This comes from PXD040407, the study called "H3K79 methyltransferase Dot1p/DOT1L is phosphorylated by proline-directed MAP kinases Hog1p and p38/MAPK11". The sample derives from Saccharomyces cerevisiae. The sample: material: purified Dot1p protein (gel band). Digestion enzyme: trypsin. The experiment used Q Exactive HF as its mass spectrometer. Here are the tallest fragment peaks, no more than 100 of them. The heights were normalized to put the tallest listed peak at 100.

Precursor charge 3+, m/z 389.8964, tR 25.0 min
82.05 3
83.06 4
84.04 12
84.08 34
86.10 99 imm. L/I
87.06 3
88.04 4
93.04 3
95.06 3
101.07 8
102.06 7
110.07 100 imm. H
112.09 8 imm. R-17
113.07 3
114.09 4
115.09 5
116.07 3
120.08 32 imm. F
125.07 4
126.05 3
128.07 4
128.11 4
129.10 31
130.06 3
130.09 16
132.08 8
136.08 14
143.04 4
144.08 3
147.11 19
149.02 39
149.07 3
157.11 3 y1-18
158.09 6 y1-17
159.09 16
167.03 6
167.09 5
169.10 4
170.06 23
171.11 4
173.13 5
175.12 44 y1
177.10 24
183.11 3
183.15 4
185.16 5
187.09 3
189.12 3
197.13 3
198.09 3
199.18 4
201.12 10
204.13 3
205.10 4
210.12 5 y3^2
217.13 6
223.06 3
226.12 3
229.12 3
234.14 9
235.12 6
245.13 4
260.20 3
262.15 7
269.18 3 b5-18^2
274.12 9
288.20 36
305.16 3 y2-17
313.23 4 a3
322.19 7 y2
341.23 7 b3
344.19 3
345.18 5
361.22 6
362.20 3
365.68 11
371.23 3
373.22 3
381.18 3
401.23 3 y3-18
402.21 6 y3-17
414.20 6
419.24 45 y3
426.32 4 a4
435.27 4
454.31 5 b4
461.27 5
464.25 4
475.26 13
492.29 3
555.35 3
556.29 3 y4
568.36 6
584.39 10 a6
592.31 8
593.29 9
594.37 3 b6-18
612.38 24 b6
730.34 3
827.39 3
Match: RAILTGHPFR
Posterior probability: 0.99
Other possibilities: n/a
Calculated mass: 1166.6673 Da
Matched intensity: 42%
Bond coverage: 6 of 9
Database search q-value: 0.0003
Neutral mass: 1166.667 Da
Residues the ladder does not order: R1-I3, T5-G6